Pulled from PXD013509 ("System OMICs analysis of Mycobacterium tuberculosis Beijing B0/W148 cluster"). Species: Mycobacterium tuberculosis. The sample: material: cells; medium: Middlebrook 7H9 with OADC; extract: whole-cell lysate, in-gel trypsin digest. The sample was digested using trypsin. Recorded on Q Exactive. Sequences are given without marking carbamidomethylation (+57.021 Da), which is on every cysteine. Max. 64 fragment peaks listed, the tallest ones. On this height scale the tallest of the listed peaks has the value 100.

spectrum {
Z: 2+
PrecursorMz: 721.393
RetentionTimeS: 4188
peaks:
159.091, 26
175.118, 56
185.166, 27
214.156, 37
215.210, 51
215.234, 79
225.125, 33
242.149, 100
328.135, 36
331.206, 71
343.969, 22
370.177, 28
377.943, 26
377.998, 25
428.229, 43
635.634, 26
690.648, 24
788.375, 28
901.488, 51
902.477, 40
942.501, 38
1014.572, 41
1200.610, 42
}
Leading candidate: LQWILENVDGVR
Assignment confidence: firm
Chemical formula: C65H104N18O19
Intensity explained: 51%
Species: Mycobacterium tuberculosis
Precursor neutral mass: 1440.771 Da
Order not fixed by the main ion series: L1-Q2, E6-D9, G10-V11
Assigned peaks:
159.091,immonium W
175.118,y1
214.156,a2
225.125,b2-NH3
242.149,b2
331.206,y3
428.229,b3
788.375,y7
901.488,y8
1014.572,y9